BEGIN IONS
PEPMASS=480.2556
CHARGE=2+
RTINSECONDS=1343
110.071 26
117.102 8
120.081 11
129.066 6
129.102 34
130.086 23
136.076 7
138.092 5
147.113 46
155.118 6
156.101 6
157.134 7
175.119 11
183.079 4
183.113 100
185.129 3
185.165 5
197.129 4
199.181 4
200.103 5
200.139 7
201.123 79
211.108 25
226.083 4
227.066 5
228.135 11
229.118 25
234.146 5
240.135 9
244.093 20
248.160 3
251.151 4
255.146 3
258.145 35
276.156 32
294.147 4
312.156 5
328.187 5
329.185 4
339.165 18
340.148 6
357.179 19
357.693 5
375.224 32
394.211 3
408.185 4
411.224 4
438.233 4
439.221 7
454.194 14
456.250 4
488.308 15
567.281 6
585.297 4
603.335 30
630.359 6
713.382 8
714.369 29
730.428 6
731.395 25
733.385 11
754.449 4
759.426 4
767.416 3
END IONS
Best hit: EVQDIVEK
Confidence: 0.99
PTMs: none | Elemental formula: C41H70N10O16 | Monoisotopic mass: 958.4971 Da | Precursor error: -0.5 ppm | Explained intensity: 62% | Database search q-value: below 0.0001 | Source protein: Rab5 GDP/GTP exchange factor (RABGEF1, Q9UJ41) | Protein's organism: Homo sapiens | Precursor neutral mass: 958.497 Da | Residues the ladder does not order: E1-V2
Peaks accounted for: 147.113 -> y1; 276.156 -> y2; 375.224 -> y3; 488.308 -> y4; 603.335 -> y5; 731.395 -> y6; 229.118 -> b2; 357.179 -> b3; 129.102 -> y1-H2O; 130.086 -> y1-NH3; 258.145 -> y2-H2O; 713.382 -> y6-H2O; 714.369 -> y6-NH3; 211.108 -> b2-H2O; 339.165 -> b3-H2O; 340.148 -> b3-NH3; 454.194 -> b4-H2O; 567.281 -> b5-H2O; 201.123 -> a2; 329.185 -> a3; 200.139 -> internal VQ-CO; 228.135 -> internal VQ; 244.093 -> internal QD; 328.187 -> internal DIV

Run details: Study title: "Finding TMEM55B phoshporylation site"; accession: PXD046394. The sample was prepared from Homo sapiens. Sample conditions: strain: U2OS; material: cells; genotype: TMEM55B wild type-GFP expression (adenovirus); treatment: sodium arsenite; dose: 300 µM; time: 2 h; extract: GFP pull-down, gel band, chymotrypsin digest. Acquired on Orbitrap Fusion Lumos with HCD.